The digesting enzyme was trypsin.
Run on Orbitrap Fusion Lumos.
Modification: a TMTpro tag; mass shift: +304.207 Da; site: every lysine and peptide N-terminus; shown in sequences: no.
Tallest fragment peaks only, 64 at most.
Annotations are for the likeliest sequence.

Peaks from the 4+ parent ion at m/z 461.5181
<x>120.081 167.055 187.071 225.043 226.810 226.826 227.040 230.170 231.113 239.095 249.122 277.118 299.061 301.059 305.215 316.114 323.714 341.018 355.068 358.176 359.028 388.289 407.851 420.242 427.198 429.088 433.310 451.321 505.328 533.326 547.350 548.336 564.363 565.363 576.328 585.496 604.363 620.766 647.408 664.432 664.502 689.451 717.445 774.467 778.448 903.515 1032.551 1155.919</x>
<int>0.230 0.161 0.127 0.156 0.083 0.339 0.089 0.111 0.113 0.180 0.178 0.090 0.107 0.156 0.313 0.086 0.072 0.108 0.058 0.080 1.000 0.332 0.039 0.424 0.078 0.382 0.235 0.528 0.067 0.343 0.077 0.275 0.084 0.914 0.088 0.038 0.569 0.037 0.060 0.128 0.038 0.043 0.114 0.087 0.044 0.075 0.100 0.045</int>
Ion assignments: y1 at 451.321 | y2 at 565.363 | y3 at 664.432 | b1 at 420.242 | b2 at 533.326 | b3 at 604.363 | b4 at 717.445 | b5 at 774.467 | b6 at 903.515 | b7 at 1032.551 | y1-18 at 433.310 | y2-18 at 547.350 | y2-17 at 548.336 | y3-17 at 647.408 | a2 at 505.328 | a4 at 689.451 | int. GE at 187.071 | int. EF-28 at 249.122 | int. EF at 277.118 | int. GEE at 316.114 | Imm-F at 120.081 | tag ion at 305.215
Peptide: DIALGEEFVNK [0.99]
Formula: C71[13C]14H137N15[15N]4O25
Error: +2.6 ppm
Explained intensity: 56%
Observed mass: 1842.043 Da